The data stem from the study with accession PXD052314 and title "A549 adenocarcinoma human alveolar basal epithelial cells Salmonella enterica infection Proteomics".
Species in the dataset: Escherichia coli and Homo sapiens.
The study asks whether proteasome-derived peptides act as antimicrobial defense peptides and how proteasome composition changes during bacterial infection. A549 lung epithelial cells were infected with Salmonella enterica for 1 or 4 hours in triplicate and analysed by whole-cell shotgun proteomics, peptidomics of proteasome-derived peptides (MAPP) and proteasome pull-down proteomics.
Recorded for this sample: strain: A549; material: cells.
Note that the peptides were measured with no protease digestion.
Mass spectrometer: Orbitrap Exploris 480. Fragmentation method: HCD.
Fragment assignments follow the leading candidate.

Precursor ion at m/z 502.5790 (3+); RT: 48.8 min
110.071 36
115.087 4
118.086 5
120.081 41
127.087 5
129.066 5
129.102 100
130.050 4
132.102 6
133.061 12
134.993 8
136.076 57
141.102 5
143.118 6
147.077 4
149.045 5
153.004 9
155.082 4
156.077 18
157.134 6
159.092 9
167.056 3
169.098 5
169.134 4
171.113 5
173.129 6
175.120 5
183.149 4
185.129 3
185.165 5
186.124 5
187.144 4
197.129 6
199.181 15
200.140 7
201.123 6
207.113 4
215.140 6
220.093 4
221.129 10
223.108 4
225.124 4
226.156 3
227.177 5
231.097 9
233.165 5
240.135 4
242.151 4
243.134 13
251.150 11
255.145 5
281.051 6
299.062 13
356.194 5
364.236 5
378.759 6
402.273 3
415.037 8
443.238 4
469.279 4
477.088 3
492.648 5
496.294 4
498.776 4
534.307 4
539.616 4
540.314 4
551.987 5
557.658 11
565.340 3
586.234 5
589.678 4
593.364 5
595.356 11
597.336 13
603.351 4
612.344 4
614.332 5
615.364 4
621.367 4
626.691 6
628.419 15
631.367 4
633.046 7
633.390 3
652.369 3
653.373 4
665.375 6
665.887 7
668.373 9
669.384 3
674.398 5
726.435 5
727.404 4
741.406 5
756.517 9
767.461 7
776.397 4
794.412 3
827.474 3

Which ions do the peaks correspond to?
[(156.077, "y1"), (255.145, "y2"), (356.194, "y3"), (469.279, "y4"), (540.314, "y5"), (597.336, "y6"), (668.373, "y7"), (110.071, "immonium H"), (136.076, "immonium Y")]

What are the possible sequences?
QDSSVSYAAGALTVH (confidence 99%)

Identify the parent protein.
Protein MEMO1 (MEMO1, Q9Y316, Homo sapiens), residues 283 to 297.

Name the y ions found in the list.
y1, y2, y3, y4, y5, y6 and y7.